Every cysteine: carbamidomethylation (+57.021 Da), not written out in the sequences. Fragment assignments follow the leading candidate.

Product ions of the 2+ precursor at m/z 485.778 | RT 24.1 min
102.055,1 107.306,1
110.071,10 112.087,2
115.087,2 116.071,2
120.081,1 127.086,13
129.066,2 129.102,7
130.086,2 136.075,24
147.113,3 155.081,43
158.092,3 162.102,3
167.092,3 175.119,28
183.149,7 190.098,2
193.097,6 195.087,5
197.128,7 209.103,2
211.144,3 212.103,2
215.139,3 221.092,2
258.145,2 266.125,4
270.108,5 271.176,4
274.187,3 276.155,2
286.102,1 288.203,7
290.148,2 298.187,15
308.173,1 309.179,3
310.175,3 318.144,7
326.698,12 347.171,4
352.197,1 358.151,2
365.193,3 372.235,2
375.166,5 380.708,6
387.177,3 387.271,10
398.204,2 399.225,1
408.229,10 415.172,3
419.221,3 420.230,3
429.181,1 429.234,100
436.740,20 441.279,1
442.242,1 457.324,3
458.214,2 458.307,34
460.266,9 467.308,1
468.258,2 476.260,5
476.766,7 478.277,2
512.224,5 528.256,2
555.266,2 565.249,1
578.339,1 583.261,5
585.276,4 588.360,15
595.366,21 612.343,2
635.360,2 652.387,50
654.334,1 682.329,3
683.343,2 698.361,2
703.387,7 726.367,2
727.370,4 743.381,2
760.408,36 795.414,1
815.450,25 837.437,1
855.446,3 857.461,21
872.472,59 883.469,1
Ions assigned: 175.119 (y1 +R), 274.187 (y2 +V), 460.266 (y3 +W), 588.360 (y4 +K), 703.387 (y5 +D), 352.197 (y5^2), 760.408 (y6 +G), 380.708 (y6^2), 857.461 (y7 +P), 429.234 (y7^2), 211.144 (b2 +LP), 158.092 (y1-NH3), 743.381 (y6-NH3), 420.230 (y7-H2O^2), 183.149 (a2), 476.766 (precursor-H2O^2), 270.108 (int. PGD), 398.204 (int. PGDK), 112.087 (immonium R-NH3)
Best candidate: LPGDKWVR [99%]
Modifications: none
Theoretical neutral mass: 969.5396 Da
Matched intensity: 33%
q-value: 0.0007
Protein match: Titin (TTN, Q8WZ42)
Organism: Homo sapiens
Residues the ladder does not order: none

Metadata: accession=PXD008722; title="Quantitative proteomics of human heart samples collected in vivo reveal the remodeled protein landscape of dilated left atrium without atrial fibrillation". The analysed material came from Homo sapiens. The sample: material: right atrium biopsy; clinical group: mitral valve regurgitation; fraction: 4. Enzymatic digestion was performed using trypsin. Run on Q Exactive, fragmented with HCD.